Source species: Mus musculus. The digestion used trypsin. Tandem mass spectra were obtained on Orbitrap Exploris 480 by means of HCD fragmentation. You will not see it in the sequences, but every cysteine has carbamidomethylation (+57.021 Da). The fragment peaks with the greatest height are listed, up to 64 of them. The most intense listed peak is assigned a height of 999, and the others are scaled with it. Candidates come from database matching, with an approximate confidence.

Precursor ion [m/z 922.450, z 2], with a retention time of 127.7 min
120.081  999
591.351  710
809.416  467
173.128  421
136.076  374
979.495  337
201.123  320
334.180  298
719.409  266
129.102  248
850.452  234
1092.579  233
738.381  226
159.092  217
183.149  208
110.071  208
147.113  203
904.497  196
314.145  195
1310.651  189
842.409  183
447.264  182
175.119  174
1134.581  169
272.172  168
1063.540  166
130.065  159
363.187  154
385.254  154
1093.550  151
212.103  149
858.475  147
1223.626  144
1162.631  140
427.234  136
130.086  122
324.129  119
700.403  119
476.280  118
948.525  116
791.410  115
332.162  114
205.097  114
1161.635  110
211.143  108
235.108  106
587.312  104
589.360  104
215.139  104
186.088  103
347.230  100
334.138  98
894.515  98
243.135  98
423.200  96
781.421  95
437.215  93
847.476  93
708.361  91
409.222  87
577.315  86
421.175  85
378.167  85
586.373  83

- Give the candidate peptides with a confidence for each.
  SIFGESMIEMGAPFSLK (prob. 99%)

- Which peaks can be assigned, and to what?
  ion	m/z
F immonium	120.08
y5	591.35
a2	173.13
y9	979.50
b2	201.12
y7	719.41
y1-H2O	129.10
y8	850.45
y10	1092.58
y1	147.11
y12	1310.65
y11	1223.63
y1-NH3	130.09
internal SMI	332.16
y3	347.23
internal FGE	334.14
internal FGES	421.18

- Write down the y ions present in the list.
  y1, y3, y5, y7, y8, y9, y10, y11 and y12.

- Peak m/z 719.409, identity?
  The ion at m/z 719.409 is y7, corresponding to the last 7 residues (GAPFSLK), charge 1+.